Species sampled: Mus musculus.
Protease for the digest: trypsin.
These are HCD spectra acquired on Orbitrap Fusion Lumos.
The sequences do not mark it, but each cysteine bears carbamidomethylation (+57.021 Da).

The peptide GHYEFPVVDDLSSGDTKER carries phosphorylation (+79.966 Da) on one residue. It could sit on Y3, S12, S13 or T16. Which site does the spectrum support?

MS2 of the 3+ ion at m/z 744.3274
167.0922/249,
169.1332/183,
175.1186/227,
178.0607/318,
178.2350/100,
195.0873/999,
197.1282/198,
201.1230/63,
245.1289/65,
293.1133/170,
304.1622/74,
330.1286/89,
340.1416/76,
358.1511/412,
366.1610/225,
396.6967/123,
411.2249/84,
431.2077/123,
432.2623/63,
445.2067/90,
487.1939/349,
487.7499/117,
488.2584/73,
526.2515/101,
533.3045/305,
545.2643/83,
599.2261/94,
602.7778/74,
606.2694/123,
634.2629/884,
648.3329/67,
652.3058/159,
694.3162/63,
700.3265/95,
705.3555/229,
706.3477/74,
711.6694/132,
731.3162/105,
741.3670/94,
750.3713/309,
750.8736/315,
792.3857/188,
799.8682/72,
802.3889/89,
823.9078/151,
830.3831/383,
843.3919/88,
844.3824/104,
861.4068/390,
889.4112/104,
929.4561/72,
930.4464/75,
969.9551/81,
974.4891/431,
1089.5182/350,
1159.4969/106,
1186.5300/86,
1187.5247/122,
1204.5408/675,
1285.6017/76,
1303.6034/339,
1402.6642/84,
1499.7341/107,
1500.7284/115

The ions y7++ at 396.6967 and y7+ at 792.3857 fit S12 and not S13. The ion evidence from y4+ at 533.3045, y6+ at 705.3555 and y7+ at 792.3857 matches a modified S12 and not a modification on T16. Localization to S12 is in line with b3+ at 358.1511, b5+ at 634.2629 and b7+ at 830.3831; localization to Y3 is not. The modification is on S12: GHYEFPVVDDLS[Phospho]SGDTKER.

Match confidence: 0.99
Fragment ions: y1+ +R = 175.1186; y2+ +E = 304.1622; y4+ +TK = 533.3045; y5+ +D = 648.3329; y6+ +G = 705.3555; y7+ +S = 792.3857; y7++ = 396.6967; b2+ +GH = 195.0873; b3+ +Y = 358.1511; b4+ +E = 487.1939; b5+ +F = 634.2629; b6+ +P = 731.3162; b6++ = 366.1610; b7+ +V = 830.3831; b8+ +V = 929.4561; b10+ +DD = 1159.4969; y8-H3PO4+ = 861.4068; y8-H3PO4++ = 431.2077; y9-H3PO4+ = 974.4891; y9-H3PO4++ = 487.7499; y10-H3PO4+ = 1089.5182; y10-H3PO4++ = 545.2643; y11-H3PO4+ = 1204.5408; y11-H3PO4++ = 602.7778; y12-H3PO4+ = 1303.6034; y12-H3PO4++ = 652.3058; y14-H3PO4+ = 1499.7341; y14-H3PO4++ = 750.3713; y15-H3PO4++ = 823.9078; y17-H3PO4++ = 969.9551; b3-H2O+ = 340.1416; a2+ = 167.0922; a5+ = 606.2694; a7+ = 802.3889; parent-H3PO4+++ = 711.6694; PV-CO internal = 169.1332; PV internal = 197.1282; FP internal = 245.1289; YE internal = 293.1133; VDD internal = 330.1286; PVVD internal = 411.2249; PVVDD internal = 526.2515; y14-H3PO4++ 13C = 750.8736; y14-H3PO4+ 13C = 1500.7284